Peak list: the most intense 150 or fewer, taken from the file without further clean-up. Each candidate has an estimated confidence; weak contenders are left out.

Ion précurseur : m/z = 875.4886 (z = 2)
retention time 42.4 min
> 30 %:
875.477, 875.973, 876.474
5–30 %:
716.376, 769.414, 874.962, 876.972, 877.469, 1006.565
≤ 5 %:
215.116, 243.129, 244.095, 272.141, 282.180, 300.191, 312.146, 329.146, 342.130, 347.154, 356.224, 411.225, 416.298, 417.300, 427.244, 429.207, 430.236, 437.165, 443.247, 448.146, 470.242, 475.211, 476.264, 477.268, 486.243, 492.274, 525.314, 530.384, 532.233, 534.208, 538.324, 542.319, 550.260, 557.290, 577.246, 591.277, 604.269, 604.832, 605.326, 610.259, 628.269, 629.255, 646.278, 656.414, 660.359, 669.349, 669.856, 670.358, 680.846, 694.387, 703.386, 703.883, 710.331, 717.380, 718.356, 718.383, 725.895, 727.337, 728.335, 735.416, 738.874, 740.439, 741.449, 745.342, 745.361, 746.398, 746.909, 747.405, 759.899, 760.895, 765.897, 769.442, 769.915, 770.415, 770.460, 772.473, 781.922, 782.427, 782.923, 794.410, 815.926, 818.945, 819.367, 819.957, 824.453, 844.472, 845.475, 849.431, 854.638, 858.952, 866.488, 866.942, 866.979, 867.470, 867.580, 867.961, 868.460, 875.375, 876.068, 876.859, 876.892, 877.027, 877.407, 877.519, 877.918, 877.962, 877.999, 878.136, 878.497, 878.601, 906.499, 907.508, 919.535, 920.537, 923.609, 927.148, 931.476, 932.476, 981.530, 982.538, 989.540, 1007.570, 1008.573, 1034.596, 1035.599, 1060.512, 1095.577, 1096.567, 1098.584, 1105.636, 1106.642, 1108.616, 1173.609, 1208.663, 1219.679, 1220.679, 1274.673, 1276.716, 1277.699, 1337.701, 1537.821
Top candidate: IVSIELNHKPMEIAR (99%)
Calculated monoisotopic mass: 1748.9607 Da
Error: +1.1 ppm
Intensity explained: 12%
Observed mass: 1748.963 Da
Matched peaks:
- y6, 716.376
- y7, 844.472
- y8, 981.530
- y9, 1095.577
- y10, 1208.663
- y10++, 604.832
- y11, 1337.701
- y11++, 669.349
- y12++, 725.895
- y13, 1537.821
- y13++, 769.414
- y14++, 818.945
- b3, 300.191
- b5, 542.319
- b7, 769.442
- b8, 906.499
- b9, 1034.596
- y11-H2O++, 660.359
- y13-NH3++, 760.895
- b3-H2O, 282.180
- a7, 741.449
- p-H2O++, 866.488
- p-NH3++, 866.979
- internal SIEL, 443.247
- y6 iso1, 717.380
- y6 iso2, 718.383
- y13++ iso1, 769.915
- y13++ iso2, 770.415
- y7 iso1, 845.475
- b8 iso1, 907.508
- y8 iso1, 982.538
- b9 iso1, 1035.599

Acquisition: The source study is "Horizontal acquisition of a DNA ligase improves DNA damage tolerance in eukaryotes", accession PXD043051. organism=Adineta vaga. Recorded for this sample: material: whole animal soluble protein extract. Proteins were subjected to digestion with trypsin. Tandem mass spectra were obtained on timsTOF Pro.